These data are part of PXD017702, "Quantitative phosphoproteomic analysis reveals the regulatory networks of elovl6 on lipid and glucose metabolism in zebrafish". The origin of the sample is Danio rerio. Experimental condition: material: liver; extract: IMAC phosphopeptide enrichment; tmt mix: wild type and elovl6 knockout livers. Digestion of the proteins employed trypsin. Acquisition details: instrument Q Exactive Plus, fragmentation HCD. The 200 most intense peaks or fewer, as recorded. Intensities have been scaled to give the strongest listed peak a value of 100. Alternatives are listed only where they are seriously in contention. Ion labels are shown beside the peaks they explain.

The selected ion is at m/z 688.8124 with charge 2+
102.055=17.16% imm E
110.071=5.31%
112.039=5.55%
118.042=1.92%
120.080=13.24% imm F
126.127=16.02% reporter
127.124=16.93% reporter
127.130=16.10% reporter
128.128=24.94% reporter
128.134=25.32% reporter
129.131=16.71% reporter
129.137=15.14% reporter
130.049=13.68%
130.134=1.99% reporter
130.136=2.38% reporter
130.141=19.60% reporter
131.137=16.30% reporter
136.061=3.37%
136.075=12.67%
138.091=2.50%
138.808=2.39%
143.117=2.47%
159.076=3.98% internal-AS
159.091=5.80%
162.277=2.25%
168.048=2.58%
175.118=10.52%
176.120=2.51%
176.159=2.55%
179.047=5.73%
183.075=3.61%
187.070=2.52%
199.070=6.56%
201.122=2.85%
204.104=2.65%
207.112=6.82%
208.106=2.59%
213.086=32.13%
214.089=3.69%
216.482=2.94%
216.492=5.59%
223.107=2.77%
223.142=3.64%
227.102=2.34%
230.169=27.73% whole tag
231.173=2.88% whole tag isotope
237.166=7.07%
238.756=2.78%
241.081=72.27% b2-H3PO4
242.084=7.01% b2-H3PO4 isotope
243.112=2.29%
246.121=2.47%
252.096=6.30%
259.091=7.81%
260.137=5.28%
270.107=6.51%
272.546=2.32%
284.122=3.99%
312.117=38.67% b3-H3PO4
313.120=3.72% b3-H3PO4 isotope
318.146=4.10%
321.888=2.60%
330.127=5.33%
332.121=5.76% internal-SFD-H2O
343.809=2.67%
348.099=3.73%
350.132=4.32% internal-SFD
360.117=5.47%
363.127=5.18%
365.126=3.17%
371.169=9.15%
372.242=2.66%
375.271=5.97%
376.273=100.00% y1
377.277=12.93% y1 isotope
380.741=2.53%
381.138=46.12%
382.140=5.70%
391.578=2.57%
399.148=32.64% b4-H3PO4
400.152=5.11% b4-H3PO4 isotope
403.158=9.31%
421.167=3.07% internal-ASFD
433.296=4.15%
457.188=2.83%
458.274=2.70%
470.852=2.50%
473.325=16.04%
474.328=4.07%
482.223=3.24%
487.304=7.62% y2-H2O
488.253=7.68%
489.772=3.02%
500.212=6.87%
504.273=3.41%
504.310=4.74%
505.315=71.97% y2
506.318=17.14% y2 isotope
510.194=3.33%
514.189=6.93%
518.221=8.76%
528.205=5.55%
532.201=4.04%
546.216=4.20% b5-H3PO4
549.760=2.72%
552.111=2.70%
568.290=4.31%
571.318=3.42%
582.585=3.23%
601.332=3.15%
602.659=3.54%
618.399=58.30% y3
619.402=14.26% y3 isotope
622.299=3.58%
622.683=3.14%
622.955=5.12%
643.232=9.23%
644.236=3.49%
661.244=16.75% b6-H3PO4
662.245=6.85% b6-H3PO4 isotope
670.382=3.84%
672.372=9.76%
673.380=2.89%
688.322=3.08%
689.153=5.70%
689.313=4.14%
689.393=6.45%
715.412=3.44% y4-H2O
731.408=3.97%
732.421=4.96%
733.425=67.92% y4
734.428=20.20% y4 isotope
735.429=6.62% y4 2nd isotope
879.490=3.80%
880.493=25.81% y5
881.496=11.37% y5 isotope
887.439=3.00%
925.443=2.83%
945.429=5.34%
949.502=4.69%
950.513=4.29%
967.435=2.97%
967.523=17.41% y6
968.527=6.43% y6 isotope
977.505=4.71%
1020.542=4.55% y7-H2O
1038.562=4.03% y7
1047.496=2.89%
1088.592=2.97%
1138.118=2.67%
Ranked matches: {"[+42.0106]-S[+79.9663]EASFDLEK[+229.1629]": "85%", "[+42.0106]-SEAS[+79.9663]FDLEK[+229.1629]": "15%"}
The doubt is over which residue is modified.
Modifications: acetylation on the N-terminus, phosphorylation on S1 and a TMT 6/10/11-plex tag on K9
Molecular formula: C54[13C]4H91N11[15N]O24P
Monoisotopic mass: 1375.6111 Da
Error: -0.6 ppm
Intensity explained: 62%
Bond coverage: 7 of 8
Taxon: Danio rerio
Measured neutral mass: 1375.610 Da
Order taken from the database: S1-E2